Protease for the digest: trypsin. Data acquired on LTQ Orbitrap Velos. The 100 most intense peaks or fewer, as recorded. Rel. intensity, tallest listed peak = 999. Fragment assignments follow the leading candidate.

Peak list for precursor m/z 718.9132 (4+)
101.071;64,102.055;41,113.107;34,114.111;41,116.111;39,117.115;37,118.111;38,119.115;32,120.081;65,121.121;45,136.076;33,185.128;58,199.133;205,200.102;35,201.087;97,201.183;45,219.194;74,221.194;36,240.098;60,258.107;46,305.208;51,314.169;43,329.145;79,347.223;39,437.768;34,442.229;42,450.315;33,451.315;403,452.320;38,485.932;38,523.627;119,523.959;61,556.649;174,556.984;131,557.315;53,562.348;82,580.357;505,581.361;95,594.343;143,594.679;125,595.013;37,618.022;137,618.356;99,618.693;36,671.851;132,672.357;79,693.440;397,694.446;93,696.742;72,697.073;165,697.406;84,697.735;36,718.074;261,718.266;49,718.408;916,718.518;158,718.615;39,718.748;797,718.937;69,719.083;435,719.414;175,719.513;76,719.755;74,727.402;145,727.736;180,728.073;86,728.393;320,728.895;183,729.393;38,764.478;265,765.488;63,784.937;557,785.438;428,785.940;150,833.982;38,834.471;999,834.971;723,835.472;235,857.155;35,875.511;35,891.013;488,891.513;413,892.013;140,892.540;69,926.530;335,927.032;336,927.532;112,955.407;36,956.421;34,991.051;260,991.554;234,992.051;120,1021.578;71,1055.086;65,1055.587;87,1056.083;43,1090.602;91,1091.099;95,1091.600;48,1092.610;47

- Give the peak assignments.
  {"834.47": "b13 2+", "834.97": "b13 2+ 13C", "784.94": "b12 2+", "580.36": "y2", "891.01": "b14 2+", "785.44": "b12 2+ 13C", "891.51": "b14 2+ 13C", "451.32": "y1", "693.44": "y3", "927.03": "b15 2+ 13C", "926.53": "b15 2+", "728.39": "b11 2+", "764.48": "y4", "991.05": "b16 2+", "835.47": "b13 2+ 13C2", "991.55": "b16 2+ 13C", "728.90": "b11 2+ 13C", "785.94": "b12 2+ 13C2", "594.34": "y8-H2O 2+", "892.01": "b14 2+ 13C2", "671.85": "b10 2+", "992.05": "b16 2+ 13C2", "927.53": "b15 2+ 13C2", "201.09": "internal AE", "581.36": "y2 13C", "1091.10": "b18 2+ 13C", "694.45": "y3 13C", "1090.60": "b18 2+", "1055.59": "b17 2+ 13C", "562.35": "y2-H2O", "672.36": "b10 2+ 13C", "329.15": "internal AEQ", "1021.58": "y6", "892.54": "y5", "1055.09": "b17 2+", "101.07": "imm Q", "765.49": "y4 13C", "240.10": "internal EQ-H2O", "185.13": "internal AI", "1091.60": "b18 2+ 13C2", "258.11": "internal EQ", "121.12": "reporter", "314.17": "internal LAE", "1056.08": "b17 2+ 13C2", "442.23": "internal LAEQ", "102.06": "imm E", "114.11": "reporter", "347.22": "y3 2+", "116.11": "reporter", "452.32": "y1 13C", "118.11": "reporter", "729.39": "b11 2+ 13C2", "117.12": "reporter", "875.51": "y5-NH3", "200.10": "internal QA", "113.11": "reporter", "437.77": "y5-H2O 2+", "119.12": "reporter"}

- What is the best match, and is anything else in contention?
  (+304.21)-EGNAIRPGQDILVLAEQALEK(+304.21)
How sure: 99%